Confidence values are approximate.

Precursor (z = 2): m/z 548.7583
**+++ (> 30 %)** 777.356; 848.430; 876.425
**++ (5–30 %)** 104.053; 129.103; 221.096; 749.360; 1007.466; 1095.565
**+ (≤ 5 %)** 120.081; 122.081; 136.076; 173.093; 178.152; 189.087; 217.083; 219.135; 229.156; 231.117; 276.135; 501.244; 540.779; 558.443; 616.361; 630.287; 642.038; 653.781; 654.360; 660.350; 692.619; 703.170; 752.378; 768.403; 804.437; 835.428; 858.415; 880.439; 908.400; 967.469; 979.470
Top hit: SEQREFVMA (confident, 99%)
Molecular formula: C46H73N13O16S; Calculated monoisotopic mass: 1095.5019 Da; Neutral mass: 1095.502 Da; Stretches of unproven order: S1-E2
Peak assignments:
104.053 imm. M
120.081 imm. F
189.087 a(2)
217.083 b(2)
221.096 y(2)
231.117 int(VM)
501.244 b(4)
630.287 b(5)
749.360 a(6)
752.378 y(6)
777.356 b(6)
848.430 a(7)
858.415 b(7)-H2O
876.425 b(7)
880.439 y(7)
979.470 a(8)
1007.466 b(8)

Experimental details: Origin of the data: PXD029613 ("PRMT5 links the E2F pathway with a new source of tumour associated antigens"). Organism: Homo sapiens. Experimental condition: strain: HCT116; material: colon cancer cells. The peptides were analyzed without enzymatic digestion. What were the spectra measured on? Orbitrap Fusion Lumos.